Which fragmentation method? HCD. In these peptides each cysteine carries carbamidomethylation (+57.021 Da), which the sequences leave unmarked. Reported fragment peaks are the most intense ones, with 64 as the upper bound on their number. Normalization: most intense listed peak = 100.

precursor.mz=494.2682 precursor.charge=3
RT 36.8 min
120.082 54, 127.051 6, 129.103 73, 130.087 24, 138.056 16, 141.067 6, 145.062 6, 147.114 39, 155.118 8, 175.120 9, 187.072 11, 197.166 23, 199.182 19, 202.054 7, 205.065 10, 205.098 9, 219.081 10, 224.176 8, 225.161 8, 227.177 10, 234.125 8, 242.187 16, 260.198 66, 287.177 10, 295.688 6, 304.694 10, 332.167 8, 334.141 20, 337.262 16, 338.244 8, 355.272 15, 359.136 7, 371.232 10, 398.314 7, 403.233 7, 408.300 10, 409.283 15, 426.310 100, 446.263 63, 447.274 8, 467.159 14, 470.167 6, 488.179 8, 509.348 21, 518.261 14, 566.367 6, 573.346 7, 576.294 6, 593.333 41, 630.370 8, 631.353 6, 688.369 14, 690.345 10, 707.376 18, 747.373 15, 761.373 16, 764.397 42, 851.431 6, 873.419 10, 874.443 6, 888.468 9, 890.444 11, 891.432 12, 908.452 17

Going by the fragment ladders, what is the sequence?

In neutral form, the 3+ precursor at m/z 494.2682 has a mass of 1479.783 Da.

Start at 19.018 (water plus a proton) and follow the y series from the C-terminus:
y1 147.114: +128.096 = K
y2 260.198: +113.084 = L/I
y(n) 446.263: +186.065 = a gap (could be W, or A + D, or E + G, in either order)
y(n) 593.333: +147.070 = F
y(n) 707.376: +114.043 = N
y(n) 764.397: +57.021 = G
y(n) 851.431: +87.034 = S
y(n) 908.452: +57.021 = G
What is left from the last y ion to MH+: 572.34 = an open gap

b series read N-terminus first; origin at a proton (1.007):
b2 242.187: +241.180 = a gap (could be K + L/I, in either order)
b3 355.272: +113.085 = L/I
b4 426.310: +71.038 = A
b5 573.346: +147.036 = M(+15.99)
b6 630.370: +57.024 = G
b(n) 888.468: +258.098 = a mass that would fit E + E

Putting the steps together: <gap 241.180>LAM[Oxidation]GSGNF<gap 186.065>LK. This is not a full sequence. Each L may be isoleucine.

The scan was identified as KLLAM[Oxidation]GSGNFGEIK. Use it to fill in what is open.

Gap 241.180 -> KL (241.179)
Gap 186.065 -> GE (186.064)
Total: 1479.776 Da calculated, 1479.783 Da from the precursor.

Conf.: very strong
Fragment ions: y_1 +K 147.114, y_2 +I 260.198, y_4 +GE 446.263, y_5 +F 593.333, y_6 +N 707.376, y_7 +G 764.397, y_8 +S 851.431, y_9 +G 908.452, b_2 +KL 242.187, b_3 +L 355.272, b_4 +A 426.310, b_5 +M[Oxidation] 573.346, b_5 2+ 287.177, b_6 +G 630.370, b_9 +SGN 888.468, y_1-H2O 129.103, y_1-NH3 130.087, y_3-H2O 371.232, y_6-NH3 690.345, y_7-NH3 747.373, y_9-H2O 890.444, y_9-NH3 891.432, b_2-H2O 224.176, b_2-NH3 225.161, b_3-H2O 337.262, b_3-NH3 338.244, b_4-H2O 408.300, b_4-NH3 409.283, b_5-CH4SO 509.348, b_6-CH4SO 566.367, a_4 398.314, internal GS-H2O 127.051, internal GS 145.062, internal GE 187.072, internal LL-CO 199.182, internal M[Oxidation]G 205.065, internal FG 205.098, internal AM[Oxidation] 219.081, internal LL 227.177, internal LAM[Oxidation] 332.167, internal FGE 334.141, immonium F 120.082